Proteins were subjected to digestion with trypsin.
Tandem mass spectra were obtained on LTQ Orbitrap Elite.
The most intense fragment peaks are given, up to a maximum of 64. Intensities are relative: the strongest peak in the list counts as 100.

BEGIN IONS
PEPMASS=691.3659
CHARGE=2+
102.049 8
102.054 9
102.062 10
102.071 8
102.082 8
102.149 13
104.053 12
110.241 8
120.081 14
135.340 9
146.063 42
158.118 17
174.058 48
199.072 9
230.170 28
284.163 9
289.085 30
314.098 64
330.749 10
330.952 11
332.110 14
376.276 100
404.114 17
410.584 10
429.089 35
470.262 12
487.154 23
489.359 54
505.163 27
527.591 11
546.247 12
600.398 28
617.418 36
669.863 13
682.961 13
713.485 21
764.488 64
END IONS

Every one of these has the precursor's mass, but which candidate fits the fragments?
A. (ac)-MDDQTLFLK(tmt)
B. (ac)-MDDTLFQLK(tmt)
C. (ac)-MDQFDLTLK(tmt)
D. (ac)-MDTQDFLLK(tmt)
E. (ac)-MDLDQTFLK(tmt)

The peptide is (ac)-MDDTLFQLK(tmt) (B). How many b and y ions does each candidate match? 5 for A, 8 for B, 4 for C, 4 for D and 4 for E.

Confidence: 99%
Matched peaks:
| m/z | ion |
|---|---|
| 376.276 | y1 +K(tmt) |
| 489.359 | y2 +L |
| 617.418 | y3 +Q |
| 764.488 | y4 +F |
| 174.058 | b1 +(ac)-M |
| 289.085 | b2 +D |
| 404.114 | b3 +D |
| 505.163 | b4 +T |
| 487.154 | b4-H2O |
| 146.063 | a1 |
| 314.098 | int. DDT-H2O |
| 332.110 | int. DDT |
| 104.053 | imm. M |
| 120.081 | imm. F |
| 230.170 | whole tag |